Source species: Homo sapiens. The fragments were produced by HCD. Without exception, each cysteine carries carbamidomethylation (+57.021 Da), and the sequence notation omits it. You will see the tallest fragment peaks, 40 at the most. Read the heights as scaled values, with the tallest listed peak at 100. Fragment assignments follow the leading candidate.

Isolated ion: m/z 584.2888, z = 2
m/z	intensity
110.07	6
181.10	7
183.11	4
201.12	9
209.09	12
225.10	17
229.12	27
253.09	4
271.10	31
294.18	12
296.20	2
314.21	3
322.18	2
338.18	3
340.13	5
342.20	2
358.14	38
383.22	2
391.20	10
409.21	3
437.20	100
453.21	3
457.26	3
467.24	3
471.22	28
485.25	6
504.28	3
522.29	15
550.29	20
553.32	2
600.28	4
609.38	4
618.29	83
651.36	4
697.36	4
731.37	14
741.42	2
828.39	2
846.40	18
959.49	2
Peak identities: y2 (271.10) | y3 (358.14) | y4 (471.22) | y5 (618.29) | y6 (731.37) | y7 (846.40) | y8 (959.49) | b2 (209.09) | b3 (322.18) | b4 (437.20) | b5 (550.29) | b6 (697.36) | y2-H2O (253.09) | y3-H2O (340.13) | y4-H2O (453.21) | y5-H2O (600.28) | y7-H2O (828.39) | a2 (181.10) | a3 (294.18) | a4 (409.21) | a5 (522.29) | int LS-H2O (183.11) | int LS (201.12) | int SH (225.10) | int ID (229.12) | int LSH (338.18) | int IDI (342.20) | int FLSH (485.25) | immonium H (110.07)
What it could be:
- (pyro)-QPIDIFLSHD (firm)
Modified residues: cyclisation to pyroglutamate on the N-terminus; Molecular formula: C54H78N12O17; Mass error: +1.9 ppm; Backbone bonds with an ion: 7 of 9; Source protein: Lariat debranching enzyme (DBR1, Q9UK59); Residues: 166-175; Precursor neutral mass: 1166.563 Da; Order taken from the database: Q1-P2, H9-D10